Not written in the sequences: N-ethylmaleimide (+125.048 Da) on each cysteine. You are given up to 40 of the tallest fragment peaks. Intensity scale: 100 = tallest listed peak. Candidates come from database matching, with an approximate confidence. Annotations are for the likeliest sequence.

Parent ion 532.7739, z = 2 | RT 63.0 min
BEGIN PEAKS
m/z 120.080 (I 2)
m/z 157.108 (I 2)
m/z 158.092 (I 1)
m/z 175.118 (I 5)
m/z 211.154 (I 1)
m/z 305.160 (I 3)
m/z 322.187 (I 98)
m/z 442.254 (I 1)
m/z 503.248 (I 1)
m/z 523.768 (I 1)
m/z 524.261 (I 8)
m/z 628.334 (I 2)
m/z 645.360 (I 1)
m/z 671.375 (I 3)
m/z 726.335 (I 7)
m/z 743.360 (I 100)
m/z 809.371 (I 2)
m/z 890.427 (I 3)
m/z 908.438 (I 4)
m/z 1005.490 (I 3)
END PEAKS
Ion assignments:
y1+ +R: 175.118
y2+ +F: 322.187
y5+ +WWD: 809.371
y6+ +V: 908.438
b3+ +RVW: 442.254
b4+ +W: 628.334
b5+ +D: 743.360
b6+ +F: 890.427
y1-H2O+: 157.108
y1-NH3+: 158.092
y2-NH3+: 305.160
b5-NH3+: 726.335
p-H2O++: 523.768
p-NH3++: 524.261
immonium F: 120.080
First choice: RVWWDFR, almost certain, 99%
PTMs: none | Calculated mass: 1063.5352 Da | Explained intensity: 96% | Precursor neutral mass: 1063.533 Da

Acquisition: Species in the dataset: Yarrowia lipolytica and Rhodotorula toruloides. Sample conditions: strain: IFO0880; material: cells; method: label-free data-dependent acquisition, Orbitrap Fusion Lumos. Peptides were generated by digestion with trypsin. Fragmentation technique: HCD.